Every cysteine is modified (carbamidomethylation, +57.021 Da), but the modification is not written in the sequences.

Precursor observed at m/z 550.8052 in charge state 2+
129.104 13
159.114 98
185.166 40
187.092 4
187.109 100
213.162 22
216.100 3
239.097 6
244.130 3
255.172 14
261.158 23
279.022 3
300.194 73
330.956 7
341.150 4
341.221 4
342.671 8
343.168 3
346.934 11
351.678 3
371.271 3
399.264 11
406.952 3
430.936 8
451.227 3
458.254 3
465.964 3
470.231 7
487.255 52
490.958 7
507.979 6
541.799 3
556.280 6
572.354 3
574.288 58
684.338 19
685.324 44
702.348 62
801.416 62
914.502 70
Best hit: SVLVQSPENK
Confidence: 0.99
Next best: none
PTMs: none | Theoretical neutral mass: 1099.5873 Da | Bond coverage: 6 of 9 | Measured neutral mass: 1099.596 Da
Peak annotations: 129.104 (y1-H2O+), 159.114 (a2+), 185.166 (int(VL-CO)), 187.109 (b2+), 213.162 (int(VL)), 216.100 (int(QS)), 244.130 (y2-NH3+), 261.158 (y2+), 300.194 (b3+), 341.150 (int(PEN)), 341.221 (int(LVQ)), 342.671 (y6-H2O++), 343.168 (y6-NH3++), 351.678 (y6++), 371.271 (a4+), 399.264 (b4+), 470.231 (y4-NH3+), 487.255 (y4+), 541.799 (precursor-H2O++), 556.280 (y5-H2O+), 574.288 (y5+), 684.338 (y6-H2O+), 685.324 (y6-NH3+), 702.348 (y6+), 801.416 (y7+), 914.502 (y8+)

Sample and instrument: Organism of origin: Homo sapiens. Note that fragmentation was by HCD.